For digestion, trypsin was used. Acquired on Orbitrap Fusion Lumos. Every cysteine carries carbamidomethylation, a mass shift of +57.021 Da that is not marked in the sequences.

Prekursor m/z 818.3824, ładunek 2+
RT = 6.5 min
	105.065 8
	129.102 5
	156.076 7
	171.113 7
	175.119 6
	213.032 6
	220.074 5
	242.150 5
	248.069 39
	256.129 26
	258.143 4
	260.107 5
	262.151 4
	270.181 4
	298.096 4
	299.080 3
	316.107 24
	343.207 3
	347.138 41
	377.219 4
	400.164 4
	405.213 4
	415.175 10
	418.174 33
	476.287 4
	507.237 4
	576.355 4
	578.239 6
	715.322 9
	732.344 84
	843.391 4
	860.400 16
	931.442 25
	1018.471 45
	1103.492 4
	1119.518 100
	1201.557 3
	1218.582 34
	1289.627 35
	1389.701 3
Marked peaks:
171.113,internal-VA
175.119,y1+
220.074,a2+
248.069,b2+
260.107,internal-CV
262.151,y2+
270.181,internal-VAV
347.138,b3+
400.164,b4-H2O+
418.174,b4+
507.237,y4+
715.322,y6-NH3+
732.344,y6+
860.400,y7+
931.442,y8+
1018.471,y9+
1119.518,y10+
1201.557,y11-NH3+
1218.582,y11+
1289.627,y12+
Proposed sequence: SCVAVTSAQPQNMSR
Assignment confidence: very strong
Also possible: none
Formula: C64H110N22O24S2; Precursor error: -0.1 ppm; Matched intensity: 78%; Bond coverage: 11 of 14; Neutral mass: 1634.750 Da; Stretches of unproven order: S1-C2, P10-Q11, N12-M13